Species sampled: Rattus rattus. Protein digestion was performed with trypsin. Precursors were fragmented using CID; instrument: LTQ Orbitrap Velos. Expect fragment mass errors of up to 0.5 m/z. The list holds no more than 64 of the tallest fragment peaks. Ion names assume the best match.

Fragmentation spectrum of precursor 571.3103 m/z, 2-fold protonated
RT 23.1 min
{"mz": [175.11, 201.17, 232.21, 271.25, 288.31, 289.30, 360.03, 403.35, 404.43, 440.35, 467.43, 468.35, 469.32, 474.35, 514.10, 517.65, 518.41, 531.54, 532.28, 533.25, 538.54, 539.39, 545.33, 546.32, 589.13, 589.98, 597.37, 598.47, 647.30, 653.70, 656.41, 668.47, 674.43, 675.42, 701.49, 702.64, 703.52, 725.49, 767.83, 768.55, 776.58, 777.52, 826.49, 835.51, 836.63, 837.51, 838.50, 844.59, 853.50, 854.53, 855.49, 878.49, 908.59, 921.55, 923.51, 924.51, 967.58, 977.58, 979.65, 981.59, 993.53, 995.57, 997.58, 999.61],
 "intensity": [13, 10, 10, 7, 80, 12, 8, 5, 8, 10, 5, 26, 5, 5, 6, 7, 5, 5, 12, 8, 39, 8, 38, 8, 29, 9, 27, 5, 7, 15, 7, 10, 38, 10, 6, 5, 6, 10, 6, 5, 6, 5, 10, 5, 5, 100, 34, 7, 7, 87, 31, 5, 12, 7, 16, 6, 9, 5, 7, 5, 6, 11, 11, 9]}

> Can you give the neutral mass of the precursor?
First m/z − 1.00728, then × 2: 1140.606 Da.

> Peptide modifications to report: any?
Yes. Reportable: an iTRAQ 8-plex tag on the N-terminus.

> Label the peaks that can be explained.
y1 at 175.11, y2 at 288.31, y4 at 474.35, y5 at 545.33, y6 at 674.43, b1 at 468.35, b2 at 597.37, b3 at 668.47, b4 at 725.49, b5 at 854.53, b6 at 967.58, y2-NH3 at 271.25, y6-H2O at 656.41, a1 at 440.35, a5 at 826.49, b1 M+1 at 469.32, y5 M+1 at 546.32, b2 M+1 at 598.47, y6 M+1 at 675.42, b5 M+1 at 855.49

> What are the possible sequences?
[iTRAQ8plex]-YEAGEIR (0.98)